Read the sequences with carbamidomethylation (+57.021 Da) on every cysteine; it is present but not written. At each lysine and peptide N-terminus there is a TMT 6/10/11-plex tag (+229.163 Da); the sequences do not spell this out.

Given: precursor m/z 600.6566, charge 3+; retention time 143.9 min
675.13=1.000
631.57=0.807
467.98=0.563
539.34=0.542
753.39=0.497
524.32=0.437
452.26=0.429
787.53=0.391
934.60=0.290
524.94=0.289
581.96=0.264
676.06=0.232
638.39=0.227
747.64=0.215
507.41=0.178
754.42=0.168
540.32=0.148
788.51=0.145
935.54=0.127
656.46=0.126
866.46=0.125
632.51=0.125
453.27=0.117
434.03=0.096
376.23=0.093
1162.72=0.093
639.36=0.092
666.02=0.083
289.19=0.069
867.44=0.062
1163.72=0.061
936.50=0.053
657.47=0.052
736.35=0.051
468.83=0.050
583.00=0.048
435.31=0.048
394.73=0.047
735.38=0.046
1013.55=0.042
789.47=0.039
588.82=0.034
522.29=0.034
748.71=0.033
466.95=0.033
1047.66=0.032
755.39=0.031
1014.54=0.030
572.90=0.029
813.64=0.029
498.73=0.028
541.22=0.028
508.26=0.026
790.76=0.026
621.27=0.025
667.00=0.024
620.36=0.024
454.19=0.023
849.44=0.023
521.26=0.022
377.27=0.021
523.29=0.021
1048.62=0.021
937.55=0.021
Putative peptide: LAELMFLDVSYNR (prob. 99%)
Mods: only the fixed ones | Elemental formula: C79[13C]4H131N18[15N]O23S | Monoisotopic mass: 1798.9490 Da | Intensity explained: 85% | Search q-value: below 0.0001 | Source protein: Amphoterin-induced protein 2 (AMIGO2, Q86SJ2) | Position in protein: 191-203 | Precursor neutral mass: 1798.948 Da | Residues the ladder does not order: L1-L4
Annotated peaks:
675.13=1.000 [b10^2]
631.57=0.807 [b9^2]
467.98=0.563 [b6^2]
539.34=0.542 [y4]
753.39=0.497 [y6]
524.32=0.437 [b7^2]
452.26=0.429 [y3]
787.53=0.391 [b5]
934.60=0.290 [b6]
524.94=0.289 [?]
581.96=0.264 [b8^2]
676.06=0.232 [?]
638.39=0.227 [y5]
747.64=0.215 [b11-H2O^2]
507.41=0.178 [y8^2]
754.42=0.168 [y6 13C]
540.32=0.148 [y4 13C]
788.51=0.145 [b5 13C]
935.54=0.127 [b6 13C]
656.46=0.126 [b4]
866.46=0.125 [y7]
632.51=0.125 [?]
453.27=0.117 [y3 13C]
434.03=0.096 [y7^2]
376.23=0.093 [?]
1162.72=0.093 [b8]
639.36=0.092 [y5 13C]
666.02=0.083 [b10-H2O^2]
289.19=0.069 [y2]
867.44=0.062 [y7 13C]
1163.72=0.061 [b8 13C]
936.50=0.053 [?]
657.47=0.052 [b4 13C]
736.35=0.051 [y6-NH3]
468.83=0.050 [?]
583.00=0.048 [?]
435.31=0.048 [y3-NH3]
394.73=0.047 [?]
735.38=0.046 [y6-H2O]
1013.55=0.042 [y8]
789.47=0.039 [?]
588.82=0.034 [?]
522.29=0.034 [y4-NH3]
748.71=0.033 [?]
466.95=0.033 [?]
1047.66=0.032 [b7]
755.39=0.031 [?]
1014.54=0.030 [y8 13C]
572.90=0.029 [?]
813.64=0.029 [b12^2]
498.73=0.028 [?]
541.22=0.028 [?]
508.26=0.026 [?]
790.76=0.026 [?]
621.27=0.025 [?]
667.00=0.024 [?]
620.36=0.024 [?]
454.19=0.023 [?]
849.44=0.023 [y7-NH3]
521.26=0.022 [y4-H2O]
377.27=0.021 [?]
523.29=0.021 [?]
1048.62=0.021 [b7 13C]
937.55=0.021 [?]

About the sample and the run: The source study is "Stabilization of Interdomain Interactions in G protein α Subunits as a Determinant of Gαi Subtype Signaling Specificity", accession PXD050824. Taxon: Homo sapiens. Proteolysis was carried out with trypsin. Mass spectrometer Orbitrap Fusion, fragmentation CID. Fragment tolerance: 0.5 m/z.